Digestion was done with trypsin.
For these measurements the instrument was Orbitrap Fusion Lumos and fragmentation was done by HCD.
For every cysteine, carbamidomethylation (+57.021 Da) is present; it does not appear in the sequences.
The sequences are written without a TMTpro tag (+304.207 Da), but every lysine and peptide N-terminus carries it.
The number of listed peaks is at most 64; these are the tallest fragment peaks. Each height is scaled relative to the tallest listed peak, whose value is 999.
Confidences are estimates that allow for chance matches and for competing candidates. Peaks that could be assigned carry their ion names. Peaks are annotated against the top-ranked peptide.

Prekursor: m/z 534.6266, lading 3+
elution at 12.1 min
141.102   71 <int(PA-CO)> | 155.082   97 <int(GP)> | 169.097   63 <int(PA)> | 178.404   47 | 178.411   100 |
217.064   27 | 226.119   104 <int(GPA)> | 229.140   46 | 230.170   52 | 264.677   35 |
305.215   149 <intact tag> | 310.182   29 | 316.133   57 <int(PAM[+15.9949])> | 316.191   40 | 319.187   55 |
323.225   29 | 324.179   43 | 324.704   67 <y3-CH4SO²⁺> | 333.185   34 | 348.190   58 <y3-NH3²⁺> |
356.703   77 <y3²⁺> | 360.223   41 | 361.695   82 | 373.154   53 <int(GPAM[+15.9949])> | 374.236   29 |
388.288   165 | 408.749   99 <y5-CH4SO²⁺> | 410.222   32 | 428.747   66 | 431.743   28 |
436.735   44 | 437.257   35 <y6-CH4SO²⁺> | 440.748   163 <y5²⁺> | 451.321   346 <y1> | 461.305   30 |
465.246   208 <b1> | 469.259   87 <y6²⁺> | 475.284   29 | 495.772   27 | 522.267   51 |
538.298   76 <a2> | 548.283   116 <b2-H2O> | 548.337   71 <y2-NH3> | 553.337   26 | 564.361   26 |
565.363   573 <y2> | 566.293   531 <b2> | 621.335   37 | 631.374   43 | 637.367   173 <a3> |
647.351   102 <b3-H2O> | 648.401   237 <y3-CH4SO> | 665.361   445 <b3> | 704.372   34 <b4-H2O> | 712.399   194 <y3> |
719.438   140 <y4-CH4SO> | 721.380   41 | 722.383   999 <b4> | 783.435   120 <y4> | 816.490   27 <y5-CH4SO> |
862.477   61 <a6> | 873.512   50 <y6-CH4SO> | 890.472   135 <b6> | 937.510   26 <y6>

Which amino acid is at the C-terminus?
K, lysine.

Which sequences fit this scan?
CTVGPAM[+15.9949]NK (99%)

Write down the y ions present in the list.
y1, y2, y3, y4, y5 and y6.